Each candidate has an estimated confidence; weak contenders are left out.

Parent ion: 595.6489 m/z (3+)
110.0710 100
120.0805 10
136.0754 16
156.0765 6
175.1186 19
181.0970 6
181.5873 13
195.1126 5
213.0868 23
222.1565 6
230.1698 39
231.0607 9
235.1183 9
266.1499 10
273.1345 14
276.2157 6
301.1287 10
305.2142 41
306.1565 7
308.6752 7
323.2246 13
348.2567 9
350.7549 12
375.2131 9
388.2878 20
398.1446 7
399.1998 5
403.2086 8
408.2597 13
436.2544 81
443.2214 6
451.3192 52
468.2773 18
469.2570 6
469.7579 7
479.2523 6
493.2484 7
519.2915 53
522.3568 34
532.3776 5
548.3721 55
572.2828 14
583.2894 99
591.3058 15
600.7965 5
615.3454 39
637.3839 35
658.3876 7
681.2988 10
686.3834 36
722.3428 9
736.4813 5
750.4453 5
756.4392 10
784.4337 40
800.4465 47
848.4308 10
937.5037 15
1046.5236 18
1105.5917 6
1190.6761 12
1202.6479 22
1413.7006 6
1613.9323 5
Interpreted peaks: y(1) = 451.3192, y(2) = 522.3568, y(3) = 637.3839, y(4) = 800.4465, y(5) = 937.5037, y(5)^2 = 469.2570, y(7) = 1105.5917, y(8) = 1202.6479, b(1) = 436.2544, b(2) = 583.2894, b(5) = 848.4308, b(6)^2 = 493.2484, b(2)-64 = 519.2915, b(5)-64 = 784.4337, a(1) = 408.2597, internal-PP = 195.1126, internal-PPA = 266.1499, internal-HY-28 = 273.1345, internal-HY = 301.1287, internal-PAH = 306.1565, internal-PPAH = 403.2086, internal-PPAHYD = 681.2988, imm. H = 110.0710, imm. Y = 136.0754, tag ion = 305.2142
Interpretation: (+304.21)-MM(+15.99)PPAHYDAK(+304.21)
Certainty: 99%
Modified residues: a TMTpro tag on the N-terminus, oxidation on M2 and a TMTpro tag on K10 | Calculated monoisotopic mass: 1783.9246 Da | Precursor mass error: +0.1 ppm | Peptide ends: one end was not made by the enzyme | Order not fixed by the main ion series: P4-A5

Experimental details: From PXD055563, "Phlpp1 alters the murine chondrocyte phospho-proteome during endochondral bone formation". The origin of the sample is Mus musculus. Protease for the digest: trypsin. Measurements were performed with Orbitrap Fusion Lumos as the instrument.